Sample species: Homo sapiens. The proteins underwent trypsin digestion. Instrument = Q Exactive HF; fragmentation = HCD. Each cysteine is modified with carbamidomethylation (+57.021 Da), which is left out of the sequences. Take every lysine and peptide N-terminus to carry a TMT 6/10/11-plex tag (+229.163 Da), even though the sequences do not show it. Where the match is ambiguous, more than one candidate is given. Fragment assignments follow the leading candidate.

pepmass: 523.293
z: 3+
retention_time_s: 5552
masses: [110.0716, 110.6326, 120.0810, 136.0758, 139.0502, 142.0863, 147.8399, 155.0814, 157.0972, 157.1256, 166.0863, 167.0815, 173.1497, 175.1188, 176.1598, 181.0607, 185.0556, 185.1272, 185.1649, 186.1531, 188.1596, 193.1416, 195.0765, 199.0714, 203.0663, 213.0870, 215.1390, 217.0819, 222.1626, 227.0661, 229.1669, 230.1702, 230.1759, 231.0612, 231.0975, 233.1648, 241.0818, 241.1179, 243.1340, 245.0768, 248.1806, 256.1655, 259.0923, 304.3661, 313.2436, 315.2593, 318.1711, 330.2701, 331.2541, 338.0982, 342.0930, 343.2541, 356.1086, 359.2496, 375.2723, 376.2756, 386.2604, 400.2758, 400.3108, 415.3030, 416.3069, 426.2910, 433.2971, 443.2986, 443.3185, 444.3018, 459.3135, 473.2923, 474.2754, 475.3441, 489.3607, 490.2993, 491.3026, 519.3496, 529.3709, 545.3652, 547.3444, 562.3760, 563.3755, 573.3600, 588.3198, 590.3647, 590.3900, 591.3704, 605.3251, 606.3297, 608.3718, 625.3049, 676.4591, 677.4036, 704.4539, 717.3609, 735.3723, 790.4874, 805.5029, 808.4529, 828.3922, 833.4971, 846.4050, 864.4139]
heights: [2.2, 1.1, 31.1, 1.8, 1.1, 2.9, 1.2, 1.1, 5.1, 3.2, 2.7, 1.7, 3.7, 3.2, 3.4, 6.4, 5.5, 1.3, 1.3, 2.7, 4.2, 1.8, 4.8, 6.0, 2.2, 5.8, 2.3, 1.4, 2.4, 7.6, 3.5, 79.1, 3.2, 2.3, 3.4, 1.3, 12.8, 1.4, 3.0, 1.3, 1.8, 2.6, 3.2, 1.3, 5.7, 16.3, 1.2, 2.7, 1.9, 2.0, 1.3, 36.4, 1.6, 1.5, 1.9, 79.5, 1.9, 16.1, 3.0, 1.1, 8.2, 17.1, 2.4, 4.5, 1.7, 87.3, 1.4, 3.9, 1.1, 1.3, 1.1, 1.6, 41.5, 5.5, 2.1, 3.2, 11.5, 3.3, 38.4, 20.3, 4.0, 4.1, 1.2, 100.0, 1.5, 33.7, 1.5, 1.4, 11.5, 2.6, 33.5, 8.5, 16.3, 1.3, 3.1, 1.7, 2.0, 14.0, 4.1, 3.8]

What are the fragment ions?
376.28 y1+ +K | 491.30 y2+ +D | 606.33 y3+ +D | 735.37 y4+ +E | 864.41 y5+ +E | 343.25 b1+ +L | 444.30 b2+ +T | 591.37 b3+ +F | 704.45 b4+ +L | 833.50 b5+ +E | 359.25 y1-NH3+ | 473.29 y2-H2O+ | 474.28 y2-NH3+ | 588.32 y3-H2O+ | 717.36 y4-H2O+ | 846.41 y5-H2O+ | 426.29 b2-H2O+ | 573.36 b3-H2O+ | 315.26 a1+ | 416.31 a2+ | 563.38 a3+ | 676.46 a4+ | 805.50 a5+ | 203.07 int. DD-CO | 215.14 int. LE-CO | 217.08 int. ED-CO | 227.07 int. ED-H2O | 231.06 int. DD | 231.10 int. EE-CO | 241.08 int. EE-H2O | 243.13 int. LE | 245.08 int. ED | 259.09 int. EE | 120.08 immonium F | 230.17 cleaved tag

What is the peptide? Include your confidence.
LTFLEEDDK (99%)

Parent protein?
Dipeptidyl peptidase 3 (DPP3, Q9NY33), residues 424 to 432.

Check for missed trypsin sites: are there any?
No site was missed.

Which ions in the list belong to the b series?
b1, b2, b3, b4 and b5.